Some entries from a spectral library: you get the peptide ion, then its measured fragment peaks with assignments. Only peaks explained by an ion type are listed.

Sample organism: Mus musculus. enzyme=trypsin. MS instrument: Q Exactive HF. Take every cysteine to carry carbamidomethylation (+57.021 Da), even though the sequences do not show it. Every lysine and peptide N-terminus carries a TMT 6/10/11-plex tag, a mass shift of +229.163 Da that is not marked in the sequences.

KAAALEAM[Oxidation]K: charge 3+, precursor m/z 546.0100
230.170[10000] (cleaved tag)
329.736[1769] (b2(2+))
365.255[5034] (b3(2+))
376.276[4036] (y1)
400.774[4679] (b4(2+))
457.316[2386] (b5(2+))
459.314[2112] (y2-CH4SO)
521.837[4166] (b6(2+))
524.675[2541] (parent-CH4SO(3+))
530.351[2567] (y3-CH4SO)
557.355[1687] (b7(2+))
659.395[1723] (y4-CH4SO)
729.506[1177] (b3)
800.541[1502] (b4)
Certainty: 0.99